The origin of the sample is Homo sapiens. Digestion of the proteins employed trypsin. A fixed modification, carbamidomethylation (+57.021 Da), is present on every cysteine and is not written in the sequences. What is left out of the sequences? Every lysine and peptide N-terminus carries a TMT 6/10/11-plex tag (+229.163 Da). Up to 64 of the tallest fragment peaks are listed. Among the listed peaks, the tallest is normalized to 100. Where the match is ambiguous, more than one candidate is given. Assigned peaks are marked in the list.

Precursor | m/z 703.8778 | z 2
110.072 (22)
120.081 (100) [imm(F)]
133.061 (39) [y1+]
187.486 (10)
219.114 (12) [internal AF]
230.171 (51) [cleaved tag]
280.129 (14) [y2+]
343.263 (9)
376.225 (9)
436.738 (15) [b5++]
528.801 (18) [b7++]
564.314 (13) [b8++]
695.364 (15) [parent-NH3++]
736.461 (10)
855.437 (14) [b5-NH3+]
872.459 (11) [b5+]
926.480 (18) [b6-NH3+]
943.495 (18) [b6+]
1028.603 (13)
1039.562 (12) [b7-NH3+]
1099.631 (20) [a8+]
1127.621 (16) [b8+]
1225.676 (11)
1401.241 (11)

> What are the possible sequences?
- IEREDALAFN 0.99

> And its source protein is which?
Cyclin-A2 (CCNA2, P20248), residues 120 to 129.

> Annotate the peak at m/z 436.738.
You are looking at b5++ at m/z 436.738, which corresponds to the first 5 residues (IERED), charge 2+.

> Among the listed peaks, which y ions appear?
y1 and y2.

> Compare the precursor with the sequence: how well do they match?
Theory gives m/z 703.8775; the error is then +0.4 ppm.